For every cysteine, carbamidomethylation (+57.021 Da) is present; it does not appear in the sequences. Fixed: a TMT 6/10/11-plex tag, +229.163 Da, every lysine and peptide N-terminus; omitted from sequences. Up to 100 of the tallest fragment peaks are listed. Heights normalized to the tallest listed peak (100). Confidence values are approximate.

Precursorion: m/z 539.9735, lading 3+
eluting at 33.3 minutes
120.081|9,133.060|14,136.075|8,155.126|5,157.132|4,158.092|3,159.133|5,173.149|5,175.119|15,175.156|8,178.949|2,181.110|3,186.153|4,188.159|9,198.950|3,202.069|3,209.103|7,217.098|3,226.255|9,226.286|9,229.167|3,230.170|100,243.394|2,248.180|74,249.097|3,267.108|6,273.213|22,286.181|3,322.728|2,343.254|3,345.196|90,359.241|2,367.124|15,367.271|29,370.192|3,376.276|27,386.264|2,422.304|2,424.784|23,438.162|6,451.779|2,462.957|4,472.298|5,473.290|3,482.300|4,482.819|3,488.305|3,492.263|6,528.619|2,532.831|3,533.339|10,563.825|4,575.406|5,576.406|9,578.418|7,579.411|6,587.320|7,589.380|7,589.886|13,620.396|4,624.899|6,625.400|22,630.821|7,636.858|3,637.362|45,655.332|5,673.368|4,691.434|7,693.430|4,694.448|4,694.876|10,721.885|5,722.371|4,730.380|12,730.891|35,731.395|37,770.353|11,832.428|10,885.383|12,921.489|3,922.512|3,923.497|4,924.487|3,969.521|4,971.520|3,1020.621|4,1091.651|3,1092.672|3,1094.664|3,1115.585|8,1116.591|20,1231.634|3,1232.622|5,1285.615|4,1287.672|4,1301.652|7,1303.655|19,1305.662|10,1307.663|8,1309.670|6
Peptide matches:
1. N[Deamidated]FYDDKK	99%
Elemental formula: C66[13C]12H119N12[15N]3O21
Intensity explained: 37%
Cleavages seen: 6 of 6
Taxon: Homo sapiens
Precursor neutral mass: 1616.899 Da
Fragment ions:
- imm(F), 120.081
- imm(Y), 136.075
- intact tag, 230.170
- b1+, 345.196
- y2++, 367.271
- y1+, 376.276
- y3++, 424.784
- y4-H2O++, 473.290
- y4++, 482.300
- b2+, 492.263
- y5++, 563.825
- y6++, 637.362
- b3+, 655.332
- b4+, 770.353
- b5+, 885.383

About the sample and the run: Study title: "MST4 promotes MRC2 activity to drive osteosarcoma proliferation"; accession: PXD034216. The specimen is from Homo sapiens. Conditions of this sample: strain: SaOS-2; material: osteosarcoma cells; tmt mix: MST4 overexpression and empty vector control, three replicates each. Enzyme used for proteolysis: trypsin. The spectra come from Orbitrap Fusion, and fragmentation was by HCD.